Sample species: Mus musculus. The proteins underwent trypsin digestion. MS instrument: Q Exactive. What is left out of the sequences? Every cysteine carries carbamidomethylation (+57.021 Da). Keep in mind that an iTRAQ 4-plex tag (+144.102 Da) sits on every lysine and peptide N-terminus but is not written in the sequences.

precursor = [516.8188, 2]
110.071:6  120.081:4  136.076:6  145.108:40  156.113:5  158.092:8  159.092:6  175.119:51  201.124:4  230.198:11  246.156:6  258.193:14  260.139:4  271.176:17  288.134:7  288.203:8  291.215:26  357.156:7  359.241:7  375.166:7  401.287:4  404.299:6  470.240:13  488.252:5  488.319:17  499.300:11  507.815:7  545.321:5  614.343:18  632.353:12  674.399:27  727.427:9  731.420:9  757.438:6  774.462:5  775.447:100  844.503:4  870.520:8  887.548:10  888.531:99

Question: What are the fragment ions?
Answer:
| m/z | ion |
|---|---|
| 175.119 | y1 +R |
| 288.203 | y2 +I |
| 401.287 | y3 +I |
| 488.319 | y4 +S |
| 674.399 | y5 +W |
| 775.447 | y6 +T |
| 258.193 | b1 +I |
| 359.241 | b2 +T |
| 545.321 | b3 +W |
| 632.353 | b4 +S |
| 158.092 | y1-NH3 |
| 271.176 | y2-NH3 |
| 757.438 | y6-H2O |
| 614.343 | b4-H2O |
| 727.427 | b5-H2O |
| 230.198 | a1 |
| 507.815 | p-H2O++ |
| 201.124 | internal SI |
| 260.139 | internal TW-CO |
| 288.134 | internal TW |
| 357.156 | internal TWS-H2O |
| 375.166 | internal TWS |
| 488.252 | internal TWSI |
| 159.092 | W immonium |
| 145.108 | cleaved tag |

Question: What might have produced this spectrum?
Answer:
1. ITWSIIR, firm, 99%

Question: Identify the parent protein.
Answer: V-type proton ATPase catalytic subunit A (Atp6v1a, P50516), residues 565 to 571.

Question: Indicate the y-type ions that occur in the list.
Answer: y1, y2, y3, y4, y5 and y6.